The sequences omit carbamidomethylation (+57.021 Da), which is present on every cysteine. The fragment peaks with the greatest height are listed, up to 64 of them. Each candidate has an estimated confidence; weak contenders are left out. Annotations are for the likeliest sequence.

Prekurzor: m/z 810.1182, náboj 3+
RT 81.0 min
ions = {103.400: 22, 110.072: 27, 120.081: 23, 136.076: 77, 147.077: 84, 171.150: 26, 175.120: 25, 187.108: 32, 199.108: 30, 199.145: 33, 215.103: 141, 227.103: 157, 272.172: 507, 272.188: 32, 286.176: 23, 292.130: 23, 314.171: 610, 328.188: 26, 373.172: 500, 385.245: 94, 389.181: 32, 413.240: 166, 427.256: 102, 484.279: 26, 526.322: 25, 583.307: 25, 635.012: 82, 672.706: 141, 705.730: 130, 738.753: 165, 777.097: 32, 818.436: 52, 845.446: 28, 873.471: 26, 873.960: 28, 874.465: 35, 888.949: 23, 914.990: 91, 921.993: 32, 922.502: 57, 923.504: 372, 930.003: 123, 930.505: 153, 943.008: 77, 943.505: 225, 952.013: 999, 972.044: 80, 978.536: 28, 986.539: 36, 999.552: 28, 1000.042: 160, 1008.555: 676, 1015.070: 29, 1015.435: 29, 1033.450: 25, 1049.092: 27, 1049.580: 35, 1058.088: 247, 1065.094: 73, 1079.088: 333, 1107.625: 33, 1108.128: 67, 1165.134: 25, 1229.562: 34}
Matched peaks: 175.120 y1 +R; 272.172 y2 +P; 583.307 y9++; 818.436 y13++; 923.504 y15++ +PI; 952.013 y16++ +G; 1008.555 y17++ +L; 1058.088 y18++ +V; 705.730 y18+++; 1107.625 y19++ +V; 738.753 y19+++; 1165.134 y20++ +D; 777.097 y20+++; 215.103 b2 +VD; 314.171 b3 +V; 413.240 b4 +V; 526.322 b5 +L; 1079.088 b19++; 914.990 y15-NH3++; 943.008 y16-H2O++; 943.505 y16-NH3++; 999.552 y17-H2O++; 1000.042 y17-NH3++; 1049.092 y18-H2O++; 1049.580 y18-NH3++; 187.108 a2; 286.176 a3; 385.245 a4; 171.150 VV-CO internal; 199.108 TP internal; 199.145 VV internal; 227.103 EP internal; 427.256 DVVL internal; 1108.128 y19++ M+1
Interpretation: VDVVLGPIQLQTPPRREEEPR
Estimated probability: 99%
Calculated mass: 2427.3234 Da
Precursor mass error: +3.9 ppm
Share of listed intensity explained: 75%
Backbone bonds with an ion: 10 of 20
Protein's organism: Homo sapiens
Observed mass: 2427.333 Da
Residues the ladder does not order: P7-I8, Q9-T12, P13-E19

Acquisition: The sample was obtained from Homo sapiens. Recorded for this sample: material: saliva; clinical group: healthy. Proteins were cut into peptides with trypsin. Fragmentation = HCD.